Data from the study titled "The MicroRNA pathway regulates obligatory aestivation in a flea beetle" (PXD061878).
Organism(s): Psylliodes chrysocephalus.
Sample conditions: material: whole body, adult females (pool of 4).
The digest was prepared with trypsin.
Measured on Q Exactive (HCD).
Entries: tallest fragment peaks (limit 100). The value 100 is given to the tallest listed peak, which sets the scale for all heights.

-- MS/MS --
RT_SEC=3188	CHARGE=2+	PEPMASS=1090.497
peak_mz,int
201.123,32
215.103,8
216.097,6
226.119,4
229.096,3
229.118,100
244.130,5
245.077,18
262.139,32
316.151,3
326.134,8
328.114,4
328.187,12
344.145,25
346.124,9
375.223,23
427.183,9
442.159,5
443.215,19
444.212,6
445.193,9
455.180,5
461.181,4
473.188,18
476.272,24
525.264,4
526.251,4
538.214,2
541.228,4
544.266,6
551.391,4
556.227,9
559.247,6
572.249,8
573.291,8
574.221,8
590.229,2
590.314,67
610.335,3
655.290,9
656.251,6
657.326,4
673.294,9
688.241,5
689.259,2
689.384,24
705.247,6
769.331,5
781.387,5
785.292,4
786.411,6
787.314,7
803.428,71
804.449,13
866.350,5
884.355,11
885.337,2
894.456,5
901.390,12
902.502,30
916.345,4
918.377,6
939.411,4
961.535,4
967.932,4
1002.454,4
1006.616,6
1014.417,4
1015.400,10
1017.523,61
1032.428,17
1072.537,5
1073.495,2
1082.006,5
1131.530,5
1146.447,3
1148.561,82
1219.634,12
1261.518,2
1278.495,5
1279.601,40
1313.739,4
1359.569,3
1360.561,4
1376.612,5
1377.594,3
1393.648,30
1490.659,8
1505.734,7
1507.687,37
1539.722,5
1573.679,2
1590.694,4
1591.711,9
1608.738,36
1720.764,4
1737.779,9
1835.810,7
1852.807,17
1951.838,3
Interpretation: VEVDETNNMMDVNVNTLDK, 99%
Molecular formula: C88H146N24O36S2; Backbone bonds with an ion: 16 of 18; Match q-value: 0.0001
Fragment ions: a2 at 201.123; VD internal at 215.103; TN internal at 216.097; b2 at 229.118; y2-H2O at 244.130; DE internal at 245.077; y2 at 262.139; EVD-H2O internal at 326.134; DET-H2O internal at 328.114; b3 at 328.187; EVD internal at 344.145; DET internal at 346.124; y3 at 375.223; b4 at 443.215; NTLD internal at 444.212; VDET internal at 445.193; TNNM internal at 461.181; EVDE internal at 473.188; y4 at 476.272; y5-NH3 at 573.291; y5 at 590.314; b6-H2O at 655.290; y6 at 689.384; b7-H2O at 769.331; y7 at 803.428; b8-NH3 at 884.355; b8 at 901.390; y8 at 902.502; y17-NH3++ at 967.932; b9-H2O at 1014.417; b9-NH3 at 1015.400; y9 at 1017.523; b9 at 1032.428; y10-NH3 at 1131.530; b10-NH3 at 1146.447; y10 at 1148.561; b11 at 1278.495; y11 at 1279.601; y12-NH3 at 1376.612; y12 at 1393.648; y13-NH3 at 1490.659; y13 at 1507.687; y14-NH3 at 1591.711; y14 at 1608.738; y15-NH3 at 1720.764; y15 at 1737.779; y16 at 1852.807